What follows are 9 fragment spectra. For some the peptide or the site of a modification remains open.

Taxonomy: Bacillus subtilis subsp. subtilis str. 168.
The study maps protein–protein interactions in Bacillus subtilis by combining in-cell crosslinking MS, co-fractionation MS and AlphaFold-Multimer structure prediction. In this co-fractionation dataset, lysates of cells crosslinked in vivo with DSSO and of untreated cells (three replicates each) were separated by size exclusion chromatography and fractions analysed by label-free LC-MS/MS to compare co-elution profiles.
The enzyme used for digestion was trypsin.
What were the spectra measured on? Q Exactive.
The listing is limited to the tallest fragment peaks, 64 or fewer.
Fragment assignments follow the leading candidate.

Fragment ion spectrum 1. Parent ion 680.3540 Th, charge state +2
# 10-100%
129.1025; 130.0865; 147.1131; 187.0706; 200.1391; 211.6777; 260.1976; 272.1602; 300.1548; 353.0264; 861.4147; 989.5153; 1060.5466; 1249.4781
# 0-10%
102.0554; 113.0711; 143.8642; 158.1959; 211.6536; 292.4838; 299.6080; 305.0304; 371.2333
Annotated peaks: y1 +K at 147.1131 | y2 +L at 260.1976 | y7 at 861.4147 | y8 +K at 989.5153 | y9 +A at 1060.5466 | b2 +EG at 187.0706 | b3 +I at 300.1548 | y1-H2O at 129.1025 | y1-NH3 at 130.0865 | y3-H2O at 371.2333 | a1 at 102.0554 | a3 at 272.1602 | int(AK) at 200.1391
Peptide call: EGIAKE(me)EAEELK
Estimated probability: 25%
Could also be: EGIAKEE(me)AEELK, 25%; EGIAKEEAE(me)ELK, 25%; EGIAKEEAEE(me)LK, 15%
The doubt is over which residue is modified.

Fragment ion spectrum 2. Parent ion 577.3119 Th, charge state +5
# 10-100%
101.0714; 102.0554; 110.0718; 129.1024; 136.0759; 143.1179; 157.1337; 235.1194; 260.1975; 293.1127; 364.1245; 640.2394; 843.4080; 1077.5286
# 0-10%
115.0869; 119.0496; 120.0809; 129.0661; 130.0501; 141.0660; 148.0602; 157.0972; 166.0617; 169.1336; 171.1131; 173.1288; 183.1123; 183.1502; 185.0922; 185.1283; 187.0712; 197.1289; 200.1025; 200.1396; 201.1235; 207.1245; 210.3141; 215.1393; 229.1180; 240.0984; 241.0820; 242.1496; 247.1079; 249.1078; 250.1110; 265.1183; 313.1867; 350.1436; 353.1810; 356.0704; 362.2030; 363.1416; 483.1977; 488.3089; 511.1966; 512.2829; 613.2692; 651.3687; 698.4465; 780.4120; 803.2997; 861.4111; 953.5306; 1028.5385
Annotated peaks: y3++ +PPK at 171.1131 | y7 at 843.4080 | y9 +PH at 1077.5286 | b2 +AL at 185.1283 | b3 +Q at 313.1867 | b6 +AAG at 512.2829 | y1-H2O at 129.1024 | a2 at 157.1337 | imm(Q) at 101.0714 | imm(E) at 102.0554 | imm(H) at 110.0718
Peptide call: ALQAAGLEVTAIRDVTPVPHN[+0.9840]GC[+71.0371]RPPK
Estimated probability: 55%

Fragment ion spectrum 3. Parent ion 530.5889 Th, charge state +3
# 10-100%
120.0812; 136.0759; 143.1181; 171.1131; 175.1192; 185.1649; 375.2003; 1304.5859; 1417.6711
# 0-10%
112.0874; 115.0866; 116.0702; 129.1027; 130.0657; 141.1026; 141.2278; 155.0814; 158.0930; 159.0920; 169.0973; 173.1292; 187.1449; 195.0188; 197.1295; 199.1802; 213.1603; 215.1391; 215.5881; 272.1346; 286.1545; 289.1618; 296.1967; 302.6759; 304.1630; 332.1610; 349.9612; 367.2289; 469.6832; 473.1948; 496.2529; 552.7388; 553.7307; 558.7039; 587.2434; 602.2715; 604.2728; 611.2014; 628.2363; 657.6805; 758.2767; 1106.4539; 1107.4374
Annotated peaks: y1 +R at 175.1192 | y2 +E at 304.1630 | y3 +A at 375.2003 | y5 +ND(al) at 628.2363 | y7++ +YF at 469.6832 | y9 +PA at 1106.4539 | y9++ at 553.7307 | b2 +AV at 171.1131 | y1-NH3 at 158.0930 | y2-H2O at 286.1545 | y5-NH3 at 611.2014 | y6-NH3 at 758.2767 | a2 at 143.1181 | int(PA-CO) at 141.1026 | int(PA) at 169.0973 | int(VI-CO) at 185.1649 | int(IT-CO) at 187.1449 | int(VP) at 197.1295 | int(VI) at 213.1603 | int(IT) at 215.1391 | int(PAY) at 332.1610 | imm(R-NH3) at 112.0874 | imm(F) at 120.0812 | imm(Y) at 136.0759
Peptide call: AVITVPAYFNDAER, carrying an aluminium ion in place of three protons (+23.958 Da) at an undetermined site
Estimated probability: 90%

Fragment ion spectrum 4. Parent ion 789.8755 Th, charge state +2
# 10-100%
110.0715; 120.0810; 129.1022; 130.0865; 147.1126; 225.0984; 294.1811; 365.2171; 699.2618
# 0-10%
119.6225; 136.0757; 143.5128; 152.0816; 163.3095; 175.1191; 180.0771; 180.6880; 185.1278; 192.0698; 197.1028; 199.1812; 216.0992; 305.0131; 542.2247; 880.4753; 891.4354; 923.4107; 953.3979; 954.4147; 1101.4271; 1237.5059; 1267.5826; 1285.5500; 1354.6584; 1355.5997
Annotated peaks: none
Peptide call: unassigned

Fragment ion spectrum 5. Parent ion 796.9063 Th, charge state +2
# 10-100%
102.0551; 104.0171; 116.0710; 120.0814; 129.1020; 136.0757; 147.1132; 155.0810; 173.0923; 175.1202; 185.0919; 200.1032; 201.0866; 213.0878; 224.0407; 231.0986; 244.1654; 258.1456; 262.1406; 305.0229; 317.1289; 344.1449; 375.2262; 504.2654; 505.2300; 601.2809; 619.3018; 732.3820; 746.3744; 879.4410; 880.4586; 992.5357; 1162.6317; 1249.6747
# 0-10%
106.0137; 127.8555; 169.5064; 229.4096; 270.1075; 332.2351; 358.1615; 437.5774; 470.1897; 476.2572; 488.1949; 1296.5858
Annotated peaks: y1 +K at 147.1132 | y2 +D at 262.1406 | y3 +I at 375.2262 | y4 +E at 504.2654 | y5 +D at 619.3018 | y6 +I at 732.3820 | y7 +F at 879.4410 | y8 +I at 992.5357 | y10 +GI at 1162.6317 | y11 +S at 1249.6747 | b2 +AE at 201.0866 | b3 +E(me) at 344.1449 | b5 +SG at 488.1949 | b6 +I at 601.2809 | y1-H2O at 129.1020 | b5-H2O at 470.1897 | a2 at 173.0923 | int(E(me)S-H2O) at 213.0878 | int(E(me)S) at 231.0986 | int(SGI) at 258.1456 | int(IDE) at 358.1615 | int(FIDE) at 505.2300 | imm(E) at 102.0551 | imm(F) at 120.0814
Peptide call: AEE(me)SGIIFIDEIDK
Estimated probability: 90%

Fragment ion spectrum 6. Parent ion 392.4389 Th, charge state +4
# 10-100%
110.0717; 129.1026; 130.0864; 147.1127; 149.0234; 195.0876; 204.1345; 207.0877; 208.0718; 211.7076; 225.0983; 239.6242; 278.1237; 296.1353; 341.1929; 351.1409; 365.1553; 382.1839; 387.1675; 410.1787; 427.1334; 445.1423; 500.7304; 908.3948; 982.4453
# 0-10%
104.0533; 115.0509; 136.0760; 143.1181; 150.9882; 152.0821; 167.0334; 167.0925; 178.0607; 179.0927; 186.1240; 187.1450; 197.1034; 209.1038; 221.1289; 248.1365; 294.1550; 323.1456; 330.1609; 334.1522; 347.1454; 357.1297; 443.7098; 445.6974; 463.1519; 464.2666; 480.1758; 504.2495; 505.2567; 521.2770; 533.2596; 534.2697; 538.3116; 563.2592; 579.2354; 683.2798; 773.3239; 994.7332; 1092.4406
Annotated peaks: y1 +K at 147.1127 | y2 +G at 204.1345 | y3 +H at 341.1929 | y4 +D(al) at 480.1758 | y7 +GHV at 773.3239 | y7++ at 387.1675 | y8++ +I at 443.7098 | b2 +SH at 225.0983 | b3 +A at 296.1353 | b4 +N at 410.1787 | y1-H2O at 129.1026 | y1-NH3 at 130.0864 | y2-H2O at 186.1240 | y4-NH3 at 463.1519 | b2-H2O at 207.0877 | b3-H2O at 278.1237 | b5-H2O at 505.2567 | b6-NH3 at 563.2592 | a2 at 197.1034 | a4 at 382.1839 | int(GH-CO) at 167.0925 | int(GH) at 195.0876 | int(HA) at 209.1038 | int(GHV) at 294.1550 | int(HAN) at 323.1456 | imm(H) at 110.0717
Peptide call: SHANIGTIGHVDHGK, carrying an aluminium ion in place of three protons (+23.958 Da) at an undetermined site
Estimated probability: 90%

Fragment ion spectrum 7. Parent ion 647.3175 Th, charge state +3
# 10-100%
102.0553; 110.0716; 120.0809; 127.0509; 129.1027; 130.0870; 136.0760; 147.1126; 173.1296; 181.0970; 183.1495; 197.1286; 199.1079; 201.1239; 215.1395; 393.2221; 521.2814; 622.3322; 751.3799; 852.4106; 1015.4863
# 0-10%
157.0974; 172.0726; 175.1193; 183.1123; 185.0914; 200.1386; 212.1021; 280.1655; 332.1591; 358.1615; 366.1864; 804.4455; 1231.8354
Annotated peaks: y3 +FGR(me) at 393.2221 | y5 +GA at 521.2814 | y6 +T at 622.3322 | y7 +E at 751.3799 | y8 +T at 852.4106 | y9 +Y at 1015.4863 | b2 +GN at 172.0726 | int(TV-CO) at 173.1296 | int(PT-H2O) at 181.0970 | int(TV-H2O) at 183.1123 | int(PT) at 199.1079 | int(TV) at 201.1239 | int(NP) at 212.1021 | int(EVE) at 358.1615 | imm(E) at 102.0553 | imm(F) at 120.0809 | imm(Y) at 136.0760
Peptide call: GNPTVEVEVYTETGAFGR(me)
Estimated probability: 25%

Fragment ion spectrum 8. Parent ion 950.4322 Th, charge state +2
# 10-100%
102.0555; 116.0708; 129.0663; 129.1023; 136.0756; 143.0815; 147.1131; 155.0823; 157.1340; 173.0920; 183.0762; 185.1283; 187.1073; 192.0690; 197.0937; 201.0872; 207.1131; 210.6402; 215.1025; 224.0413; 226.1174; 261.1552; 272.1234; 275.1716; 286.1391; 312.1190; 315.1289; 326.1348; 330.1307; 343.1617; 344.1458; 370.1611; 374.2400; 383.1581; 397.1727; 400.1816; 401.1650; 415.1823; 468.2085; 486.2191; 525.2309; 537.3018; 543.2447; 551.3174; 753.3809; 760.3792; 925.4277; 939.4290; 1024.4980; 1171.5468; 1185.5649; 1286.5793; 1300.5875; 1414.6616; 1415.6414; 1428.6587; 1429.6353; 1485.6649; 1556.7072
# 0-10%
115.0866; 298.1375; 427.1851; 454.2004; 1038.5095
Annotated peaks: y1 +K at 147.1131 | y2 +N at 261.1552 | y3 +I at 374.2400 | y4 +Y at 537.3018 | y6 +TD at 753.3809 | y8 +GD at 925.4277 | y9 +V at 1024.4980 | y10 +F at 1171.5468 | y11 +D at 1286.5793 | y13 +GA at 1414.6616 | y14 +A at 1485.6649 | y15 +A at 1556.7072 | b2 +EA at 201.0872 | b3 +E(me) at 344.1458 | b4 +A at 415.1823 | b5 +A at 486.2191 | b6 +G at 543.2447 | y1-H2O at 129.1023 | b2-H2O at 183.0762 | b3-H2O at 326.1348 | b4-H2O at 397.1727 | b5-H2O at 468.2085 | b6-H2O at 525.2309 | a1 at 102.0555 | a2 at 173.0920 | int(AA-CO) at 115.0866 | int(AG) at 129.0663 | int(AA) at 143.0815 | int(AE(me)-CO) at 187.1073 | int(AE(me)-H2O) at 197.0937 | int(AE(me)) at 215.1025 | int(VGD) at 272.1234 | int(AE(me)A) at 286.1391 | int(AGAD) at 315.1289 | int(E(me)AAG) at 343.1617 | imm(Y) at 136.0756
Peptide call: EAE(me)AAGADFVGDTDYINK
Estimated probability: 70%
Could also be: E(me)AEAAGADFVGDTDYINK, 20%
The doubt is over which residue is modified.

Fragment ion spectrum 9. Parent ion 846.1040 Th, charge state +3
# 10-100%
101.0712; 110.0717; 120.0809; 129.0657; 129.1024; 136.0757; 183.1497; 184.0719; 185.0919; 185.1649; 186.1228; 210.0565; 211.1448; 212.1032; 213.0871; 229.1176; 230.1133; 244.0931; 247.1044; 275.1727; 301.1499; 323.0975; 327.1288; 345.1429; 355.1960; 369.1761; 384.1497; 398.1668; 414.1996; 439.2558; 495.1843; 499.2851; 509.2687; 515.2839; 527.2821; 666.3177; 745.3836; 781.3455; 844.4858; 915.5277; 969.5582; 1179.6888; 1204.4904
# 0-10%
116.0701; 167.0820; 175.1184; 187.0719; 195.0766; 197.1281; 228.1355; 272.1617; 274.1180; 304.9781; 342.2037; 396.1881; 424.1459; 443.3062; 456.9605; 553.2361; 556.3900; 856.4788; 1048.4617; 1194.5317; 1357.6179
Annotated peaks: y2 +QK at 275.1727 | y4 +PE(me) at 515.2839 | y7 +DLL at 856.4788 | y8 +I at 969.5582 | y10 +PI at 1179.6888 | b2 +GA at 129.0657 | b6 at 553.2361 | b7 +I at 666.3177 | b8 +D at 781.3455 | b12 at 1194.5317 | b13 +Y at 1357.6179 | y1-H2O at 129.1024 | b11-H2O at 1048.4617 | a2 at 101.0712 | int(IID) at 342.2037 | int(PE(me)Q) at 369.1761 | int(PSTQ) at 414.1996 | int(PIID) at 439.2558 | imm(H) at 110.0717 | imm(Y) at 136.0757
Peptide call: GAHSAEIDPSTQYPIIDLLPE(me)QK
Estimated probability: 40%